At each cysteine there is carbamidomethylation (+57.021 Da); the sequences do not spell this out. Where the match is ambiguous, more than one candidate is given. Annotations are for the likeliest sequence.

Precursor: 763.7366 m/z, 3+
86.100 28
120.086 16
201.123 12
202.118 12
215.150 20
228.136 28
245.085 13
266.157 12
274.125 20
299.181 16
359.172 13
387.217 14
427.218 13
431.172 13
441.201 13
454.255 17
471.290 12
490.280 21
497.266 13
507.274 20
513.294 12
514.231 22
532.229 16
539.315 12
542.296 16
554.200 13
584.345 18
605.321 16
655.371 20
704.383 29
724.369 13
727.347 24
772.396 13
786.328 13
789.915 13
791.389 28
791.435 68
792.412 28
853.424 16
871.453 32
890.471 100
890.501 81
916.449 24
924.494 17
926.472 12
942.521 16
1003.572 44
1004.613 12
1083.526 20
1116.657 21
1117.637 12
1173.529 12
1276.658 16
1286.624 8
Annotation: 490.280 [y4], 605.321 [y5], 704.383 [y6], 890.471 [y8], 1003.572 [y9], 1116.657 [y10], 1276.658 [y11], 853.424 [y16++], 228.136 [b2], 513.294 [b5], 584.345 [b6], 655.371 [b7], 871.453 [b9], 1286.624 [b13], 924.494 [b10-H2O], 431.172 [SVDE internal]
Sequence: INALTAASEAACLIVSVDETIK
Reliability: 99%
Modified residues: only the fixed ones; Calculated monoisotopic mass: 2288.1934 Da; Matched intensity: 36%; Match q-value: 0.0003; Protein match: T-complex protein 1 subunit eta (CCT7, Q99832); Organism: Homo sapiens; Order not fixed by the main ion series: I1-N2, A3-T5, S8-E9, V15-S16, E19-K22

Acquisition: The sample was prepared from Homo sapiens. Recorded for this sample: material: induced pluripotent stem cells; strain: 32R1-P32. For digestion, trypsin was used. MS instrument: TripleTOF 5600.